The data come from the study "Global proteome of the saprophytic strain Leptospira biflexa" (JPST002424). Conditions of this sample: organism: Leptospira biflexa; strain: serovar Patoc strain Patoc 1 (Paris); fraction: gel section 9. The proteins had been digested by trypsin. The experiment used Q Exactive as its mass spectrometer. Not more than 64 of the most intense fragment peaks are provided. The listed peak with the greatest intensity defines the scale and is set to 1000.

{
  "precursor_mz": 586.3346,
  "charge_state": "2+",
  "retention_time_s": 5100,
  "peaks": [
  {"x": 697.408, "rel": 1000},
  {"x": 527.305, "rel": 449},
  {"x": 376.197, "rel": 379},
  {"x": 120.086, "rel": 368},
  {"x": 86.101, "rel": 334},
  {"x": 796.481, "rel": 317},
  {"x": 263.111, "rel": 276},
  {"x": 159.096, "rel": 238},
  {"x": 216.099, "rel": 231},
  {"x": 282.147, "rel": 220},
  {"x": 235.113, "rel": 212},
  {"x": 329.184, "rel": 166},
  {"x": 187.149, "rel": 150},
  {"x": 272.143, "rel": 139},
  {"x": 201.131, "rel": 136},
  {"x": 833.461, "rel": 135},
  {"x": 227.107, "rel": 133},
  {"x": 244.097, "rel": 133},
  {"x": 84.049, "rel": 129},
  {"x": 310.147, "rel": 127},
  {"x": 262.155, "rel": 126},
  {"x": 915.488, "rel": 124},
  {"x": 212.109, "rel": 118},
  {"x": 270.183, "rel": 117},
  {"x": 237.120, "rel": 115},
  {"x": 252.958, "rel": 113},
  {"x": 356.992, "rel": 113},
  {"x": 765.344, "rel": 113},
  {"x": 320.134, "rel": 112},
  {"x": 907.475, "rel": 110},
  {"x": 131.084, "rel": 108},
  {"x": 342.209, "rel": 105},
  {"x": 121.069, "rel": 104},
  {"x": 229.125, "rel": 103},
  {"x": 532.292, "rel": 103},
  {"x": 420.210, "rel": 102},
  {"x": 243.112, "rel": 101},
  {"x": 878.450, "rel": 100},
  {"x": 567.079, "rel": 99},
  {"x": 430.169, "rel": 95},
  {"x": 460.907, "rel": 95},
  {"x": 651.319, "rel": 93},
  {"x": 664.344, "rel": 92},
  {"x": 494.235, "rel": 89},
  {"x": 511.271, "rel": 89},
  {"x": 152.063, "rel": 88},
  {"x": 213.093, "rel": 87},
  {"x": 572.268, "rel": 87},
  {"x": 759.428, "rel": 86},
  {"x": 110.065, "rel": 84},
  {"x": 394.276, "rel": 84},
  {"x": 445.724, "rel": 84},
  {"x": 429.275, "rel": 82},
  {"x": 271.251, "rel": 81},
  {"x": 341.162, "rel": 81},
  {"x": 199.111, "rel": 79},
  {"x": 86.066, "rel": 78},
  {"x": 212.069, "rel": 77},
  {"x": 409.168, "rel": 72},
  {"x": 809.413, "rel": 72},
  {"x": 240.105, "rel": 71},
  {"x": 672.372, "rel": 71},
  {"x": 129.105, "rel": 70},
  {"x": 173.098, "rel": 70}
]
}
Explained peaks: y5 527.305, y7 +GI 697.408, y8 +V 796.481, b2 +FD 263.111, b3 +L 376.197, b5 +VG 532.292, a2 235.113, internal-LVG 270.183, L/I immonium 86.101, F immonium 120.086
Assignment: FDLVGIPSAPR, 0.99
Intensity explained: 38%
Bonds covered: 5 of 10
Observed mass: 1170.655 Da
Order not shown by the fragments: F1-D2, P7-R11